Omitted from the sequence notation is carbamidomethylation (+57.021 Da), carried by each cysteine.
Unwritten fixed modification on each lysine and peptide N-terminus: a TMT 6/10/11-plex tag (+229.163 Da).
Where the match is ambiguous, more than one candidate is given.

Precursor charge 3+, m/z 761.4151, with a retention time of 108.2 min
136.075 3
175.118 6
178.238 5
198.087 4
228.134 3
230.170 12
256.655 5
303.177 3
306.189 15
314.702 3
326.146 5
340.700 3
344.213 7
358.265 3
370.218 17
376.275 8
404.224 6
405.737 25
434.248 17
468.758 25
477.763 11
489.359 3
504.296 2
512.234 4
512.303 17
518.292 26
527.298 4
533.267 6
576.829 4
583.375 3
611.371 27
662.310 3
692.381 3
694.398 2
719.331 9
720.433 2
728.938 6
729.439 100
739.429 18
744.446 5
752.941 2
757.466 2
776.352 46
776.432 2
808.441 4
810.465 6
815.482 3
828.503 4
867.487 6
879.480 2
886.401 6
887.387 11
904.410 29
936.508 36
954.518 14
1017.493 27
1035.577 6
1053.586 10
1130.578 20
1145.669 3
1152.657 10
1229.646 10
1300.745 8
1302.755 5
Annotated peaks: 175.12: y_1; 303.18: y_2; 404.22: y_3; 533.27: y_4; 662.31: y_5; 719.33: y_6; 776.35: y_7; 904.41: y_8; 1017.49: y_9; 1130.58: y_10; 1229.65: y_11; 344.21: b_1; 512.30: b_3; 611.37: b_4; 739.43: b_5; 810.47: b_6; 867.49: b_7; 954.52: b_8; 1053.59: b_9; 1152.66: b_10; 886.40: y_8-H2O; 887.39: y_8-NH3; 936.51: b_8-H2O; 1035.58: b_9-H2O; 583.38: a_4; 228.13: internal VQ; 230.17: intact tag
Suggested sequence: NPAVQAGSVVLLQGGEETQR 99%
Calculated monoisotopic mass: 2281.2229 Da
Precursor mass error: +0.2 ppm
Cleavages seen: 18 of 19
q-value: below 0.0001
Neutral mass: 2281.223 Da

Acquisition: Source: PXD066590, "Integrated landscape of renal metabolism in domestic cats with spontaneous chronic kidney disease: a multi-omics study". Sample source (organism): Felis catus. Recorded for this sample: material: kidney cortex. Protease: trypsin. The mass spectrometer used for acquisition was Orbitrap Fusion Lumos.